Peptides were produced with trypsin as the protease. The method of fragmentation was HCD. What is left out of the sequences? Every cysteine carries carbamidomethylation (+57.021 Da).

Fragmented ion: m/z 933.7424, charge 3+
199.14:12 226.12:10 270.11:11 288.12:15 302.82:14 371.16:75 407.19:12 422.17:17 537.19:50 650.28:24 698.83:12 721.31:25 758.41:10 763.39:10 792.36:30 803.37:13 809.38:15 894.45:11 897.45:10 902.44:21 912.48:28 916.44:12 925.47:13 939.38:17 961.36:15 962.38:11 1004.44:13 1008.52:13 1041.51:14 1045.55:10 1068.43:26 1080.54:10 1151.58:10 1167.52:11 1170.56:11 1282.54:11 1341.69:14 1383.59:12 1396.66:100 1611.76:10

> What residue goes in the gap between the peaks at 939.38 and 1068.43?
The two peaks differ by 129.05; this matches glutamate (E), residue mass 129.04.

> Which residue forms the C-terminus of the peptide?
The residue is lysine (K).

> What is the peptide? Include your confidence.
ATDFFGGIFMNNTTDVEM(ox)AAIDCDK
ID confidence: probable

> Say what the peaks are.
b3-H2O 270.11, b3 288.12, y3 422.17, y4 537.19, y5 650.28, y6 721.31, y7 792.36, b8 809.38, y8 939.38, y9-CH4SO 1004.44, y9 1068.43, y10 1167.52, y11 1282.54, y12 1383.59